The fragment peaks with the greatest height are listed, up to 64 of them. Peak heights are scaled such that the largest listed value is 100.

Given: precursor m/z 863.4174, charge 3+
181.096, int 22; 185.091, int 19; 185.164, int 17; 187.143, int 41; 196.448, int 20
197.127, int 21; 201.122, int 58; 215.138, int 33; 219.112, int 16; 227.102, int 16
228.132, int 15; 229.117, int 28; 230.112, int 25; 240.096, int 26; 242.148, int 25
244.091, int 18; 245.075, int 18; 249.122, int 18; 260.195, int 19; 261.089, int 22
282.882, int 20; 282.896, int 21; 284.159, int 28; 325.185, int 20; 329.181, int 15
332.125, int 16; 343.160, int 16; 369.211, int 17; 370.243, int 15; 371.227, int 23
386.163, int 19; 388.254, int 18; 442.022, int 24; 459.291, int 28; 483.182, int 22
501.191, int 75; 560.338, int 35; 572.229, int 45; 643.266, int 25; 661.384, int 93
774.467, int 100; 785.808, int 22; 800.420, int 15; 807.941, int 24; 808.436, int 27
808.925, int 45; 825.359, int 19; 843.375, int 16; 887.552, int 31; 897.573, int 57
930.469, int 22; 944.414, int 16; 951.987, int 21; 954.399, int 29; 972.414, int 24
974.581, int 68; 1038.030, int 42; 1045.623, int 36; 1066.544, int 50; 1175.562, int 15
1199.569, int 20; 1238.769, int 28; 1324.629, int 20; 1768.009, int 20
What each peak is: y2 +LK (260.195) | y3 +Q (388.254) | y4 +A (459.291) | y5 +T (560.338) | y6 +T (661.384) | y7 +L (774.467) | y8 +L (887.552) | y9 +S (974.581) | y10 +A (1045.623) | y17^2 (808.925) | b2 +FA (219.112) | b7 (843.375) | b8 +E (972.414) | y3-18 (370.243) | y3-17 (371.227) | y17-17^2 (800.420) | b7-18 (825.359) | b8-18 (954.399) | a8 (944.414) | internal AAS (230.112) | internal PGSGS (386.163) | internal PGSGSD (501.191)
Candidate: FASYC[Carbamidomethyl]LTEPGSGSDAASLLTTAQLK
Assignment confidence: 0.90
Competing matches: none
Mods: carbamidomethylation on C5
Molecular formula: C112H178N28O40S
Calculated mass: 2587.2476 Da
Precursor error: -6.6 ppm
Bond coverage: 12 of 24
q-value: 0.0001
Protein match: Isobutyryl-CoA dehydrogenase, mitochondrial (ACAD8, A0A671WP00)
Species: Sparus aurata
Stretches of unproven order: F1-A2, S3-T7, P9-A15, L24-K25

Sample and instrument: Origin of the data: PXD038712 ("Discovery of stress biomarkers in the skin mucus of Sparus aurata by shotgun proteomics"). Taxonomy: Sparus aurata. Gilthead seabream were exposed to mild and more intense levels of different stressors (overcrowding, repeated net-handling, hypoxia) in triplicate tanks, with four fish per tank sampled. Skin mucus proteomes were profiled by shotgun proteomics to find minimally invasive stress biomarkers and stress-related pathway changes. Sample details: material: skin mucus; treatment: hypoxia. The digesting enzyme was trypsin. The instrument used was Q Exactive.